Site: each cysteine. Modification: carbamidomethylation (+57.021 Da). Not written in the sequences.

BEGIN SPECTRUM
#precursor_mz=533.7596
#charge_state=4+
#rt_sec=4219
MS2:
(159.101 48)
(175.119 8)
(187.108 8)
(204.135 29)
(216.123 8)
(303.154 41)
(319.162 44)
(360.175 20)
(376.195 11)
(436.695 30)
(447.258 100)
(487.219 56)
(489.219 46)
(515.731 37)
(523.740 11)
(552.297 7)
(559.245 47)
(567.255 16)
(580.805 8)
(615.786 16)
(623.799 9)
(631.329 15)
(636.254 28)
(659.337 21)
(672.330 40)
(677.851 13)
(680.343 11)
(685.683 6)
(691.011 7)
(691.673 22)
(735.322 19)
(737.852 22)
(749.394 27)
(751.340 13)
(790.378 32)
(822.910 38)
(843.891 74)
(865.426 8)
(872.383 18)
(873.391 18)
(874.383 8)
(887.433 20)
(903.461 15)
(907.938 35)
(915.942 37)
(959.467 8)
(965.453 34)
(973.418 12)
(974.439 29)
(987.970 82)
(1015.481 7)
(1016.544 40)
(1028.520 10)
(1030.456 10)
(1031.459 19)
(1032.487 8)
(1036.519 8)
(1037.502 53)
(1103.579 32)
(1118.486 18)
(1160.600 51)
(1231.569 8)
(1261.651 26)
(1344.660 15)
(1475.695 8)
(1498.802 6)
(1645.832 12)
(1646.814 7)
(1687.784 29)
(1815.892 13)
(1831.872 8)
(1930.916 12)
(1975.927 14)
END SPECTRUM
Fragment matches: y1 +R at 175.119, y4 +GSG at 376.195, y7 +VM(ox)E at 751.340, z1 +R at 159.101, z2 +G at 216.123, z3 +S at 303.154, z4 +G at 360.175, z5 +E at 489.219, z6 +M(ox) at 636.254, z7 +V at 735.322, z8 +H at 872.383, z8^2 at 436.695, z9^2 +T at 487.219, z10 +G at 1030.456, z10^2 at 515.731, z11^2 +S at 559.245, z12^2 +L at 615.786, z13^2 +L at 672.330, z14^2 +M at 737.852, z16^2 +DP at 843.891, z17^2 +K at 907.938, z18^2 +D at 965.453, c2 +SV at 204.135, c3 +D at 319.162, c4 +K at 447.258, c6 +DP at 659.337, c7 +M at 790.378, c8 +L at 903.461, c9 +L at 1016.544, c10 +S at 1103.579, c10^2 at 552.297, c11 +G at 1160.600, c11^2 at 580.805, c12 +T at 1261.651, c12^2 at 631.329, c14^2 +HV at 749.394, c15^2 +M(ox) at 822.910, c16^2 +E at 887.433, c17^2 +G at 915.942, c18^2 +S at 959.467, c19^2 +G at 987.970, z8+1 at 873.391, z9+1 at 974.439, z10+1 at 1031.459, z11+1 at 1118.486, z12+1 at 1231.569, z13+1 at 1344.660, z14+1 at 1475.695, z16+1 at 1687.784, z18+1 at 1930.916
First choice: SVDKDPMLLSGTHVM(ox)EGSGR (confident)
Molecular formula: C87H146N26O32S2; Error: +2.6 ppm; Intensity explained: 84%; Cleavages seen: 17 of 19; Source protein: Plasma membrane calcium-transporting ATPase 2 (Atp2b2, Q9R0K7); Taxon: Mus musculus; Measured neutral mass: 2131.009 Da

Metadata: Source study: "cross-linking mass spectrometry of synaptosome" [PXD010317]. The biological material was derived from Mus musculus. Experimental condition: run type: fraction series; strain: C57BL/6; material: cerebellum; extract: synaptosome fraction; treatment: DSSO cross-linking; fraction: SCX fraction 18. For digestion, trypsin was used. Fragmentation: ETD; instrument: LTQ Orbitrap Elite.